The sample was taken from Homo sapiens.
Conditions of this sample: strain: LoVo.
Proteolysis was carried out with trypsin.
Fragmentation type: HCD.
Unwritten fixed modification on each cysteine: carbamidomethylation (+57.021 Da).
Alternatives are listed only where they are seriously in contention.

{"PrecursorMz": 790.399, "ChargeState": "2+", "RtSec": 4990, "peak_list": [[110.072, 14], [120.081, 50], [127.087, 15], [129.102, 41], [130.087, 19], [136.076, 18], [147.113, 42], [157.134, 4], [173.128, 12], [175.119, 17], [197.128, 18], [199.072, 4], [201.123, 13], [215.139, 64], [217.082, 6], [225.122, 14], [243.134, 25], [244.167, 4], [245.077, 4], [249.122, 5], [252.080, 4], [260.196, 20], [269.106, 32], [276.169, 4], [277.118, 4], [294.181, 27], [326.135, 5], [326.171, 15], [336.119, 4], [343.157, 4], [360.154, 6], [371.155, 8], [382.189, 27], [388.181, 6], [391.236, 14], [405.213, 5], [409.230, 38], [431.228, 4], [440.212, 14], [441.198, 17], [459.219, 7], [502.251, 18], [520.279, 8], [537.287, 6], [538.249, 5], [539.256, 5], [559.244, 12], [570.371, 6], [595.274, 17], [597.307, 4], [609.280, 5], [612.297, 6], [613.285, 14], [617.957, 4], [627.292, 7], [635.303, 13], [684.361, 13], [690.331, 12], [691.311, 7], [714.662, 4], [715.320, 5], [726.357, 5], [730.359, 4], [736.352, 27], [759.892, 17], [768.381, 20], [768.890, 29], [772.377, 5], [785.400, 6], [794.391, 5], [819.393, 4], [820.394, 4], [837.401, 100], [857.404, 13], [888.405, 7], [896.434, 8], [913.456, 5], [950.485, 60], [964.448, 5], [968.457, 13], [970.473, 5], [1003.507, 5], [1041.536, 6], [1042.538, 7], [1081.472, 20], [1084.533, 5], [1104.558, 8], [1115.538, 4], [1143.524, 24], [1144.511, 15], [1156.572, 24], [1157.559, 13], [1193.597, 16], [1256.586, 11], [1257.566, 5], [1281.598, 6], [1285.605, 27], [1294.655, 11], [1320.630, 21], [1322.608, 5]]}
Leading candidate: (carb)-EITDKITTDEMIK, probability 0.85; or EITDK(carb)ITTDEMIK, probability 0.15
Modifications: carbamylation on the N-terminus
Molecular formula: C66H114N16O26S
Theoretical neutral mass: 1578.7811 Da
Explained intensity: 29%
Organism: Homo sapiens
Residues whose order the peaks leave open: E1-I2, D4-K5
Ions assigned under the best match:
129.102 → y1-18
130.087 → y1-17
147.113 → y1
260.196 → y2
391.236 → y3
520.279 → y4
597.307 → y10^2
612.297 → b5-18
613.285 → b5-17
635.303 → y5
736.352 → y6
819.393 → y7-18
820.394 → y7-18+i
837.401 → y7
950.485 → y8
1193.597 → y10
1294.655 → y11